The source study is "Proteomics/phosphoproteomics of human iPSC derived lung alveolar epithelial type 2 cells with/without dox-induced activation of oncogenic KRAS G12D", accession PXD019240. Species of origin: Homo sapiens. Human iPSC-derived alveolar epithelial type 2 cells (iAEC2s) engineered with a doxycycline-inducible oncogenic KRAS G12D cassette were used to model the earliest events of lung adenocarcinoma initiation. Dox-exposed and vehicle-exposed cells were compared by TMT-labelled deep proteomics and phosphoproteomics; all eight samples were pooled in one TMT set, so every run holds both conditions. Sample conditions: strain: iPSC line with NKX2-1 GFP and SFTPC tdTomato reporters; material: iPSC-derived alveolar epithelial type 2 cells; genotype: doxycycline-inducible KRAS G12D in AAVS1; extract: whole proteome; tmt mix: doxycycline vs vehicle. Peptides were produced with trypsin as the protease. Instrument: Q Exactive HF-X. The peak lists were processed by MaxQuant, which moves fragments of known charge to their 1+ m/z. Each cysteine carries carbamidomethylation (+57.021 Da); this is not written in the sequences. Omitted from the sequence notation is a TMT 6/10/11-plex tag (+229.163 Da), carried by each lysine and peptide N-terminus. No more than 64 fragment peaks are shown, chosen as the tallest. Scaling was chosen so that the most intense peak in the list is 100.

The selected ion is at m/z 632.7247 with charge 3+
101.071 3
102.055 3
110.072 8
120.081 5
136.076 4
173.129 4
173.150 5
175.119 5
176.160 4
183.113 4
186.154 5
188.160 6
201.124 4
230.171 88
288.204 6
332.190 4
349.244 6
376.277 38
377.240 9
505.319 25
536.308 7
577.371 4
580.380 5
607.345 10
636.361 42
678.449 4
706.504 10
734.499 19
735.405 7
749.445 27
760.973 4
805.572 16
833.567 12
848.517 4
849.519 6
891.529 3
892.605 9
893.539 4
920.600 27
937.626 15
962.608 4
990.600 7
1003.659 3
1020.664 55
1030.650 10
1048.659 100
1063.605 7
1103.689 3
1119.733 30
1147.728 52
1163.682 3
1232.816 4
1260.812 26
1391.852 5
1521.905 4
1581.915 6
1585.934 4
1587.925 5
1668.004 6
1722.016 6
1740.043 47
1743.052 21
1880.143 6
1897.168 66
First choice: FKVSQVIMEK
Est. probability: 99%
Modifications: only the fixed ones; Formula: C79[13C]12H153N16[15N]3O21S; Calculated monoisotopic mass: 1895.1523 Da; Precursor mass error: -0.0 ppm; Intensity explained: 66%; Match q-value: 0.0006; Protein match: PC4 and SFRS1-interacting protein (PSIP1, O75475); Location: 406-415; Organism: Homo sapiens; Observed mass: 1895.152 Da; Residues the ladder does not order: none
Ion assignments:
| m/z | ion |
|---|---|
| 1048.659 | b5 |
| 230.171 | intact tag |
| 1020.664 | a5 |
| 1147.728 | b6 |
| 636.361 | y3 |
| 376.277 | y1 |
| 1119.733 | a6 |
| 749.445 | y4 |
| 920.600 | b4 |
| 1260.812 | b7 |
| 505.319 | y2 |
| 734.499 | b2 |
| 805.572 | a3 |
| 833.567 | b3 |
| 1030.650 | b5-H2O |
| 706.504 | a2 |
| 377.240 | b1 |
| 892.605 | a4 |
| 1063.605 | y7 |
| 349.244 | a1 |
| 120.081 | Imm-F |
| 1391.852 | b8 |
| 848.517 | y5 |
| 1232.816 | a7 |
| 101.071 | Imm-Q |
| 102.055 | Imm-E |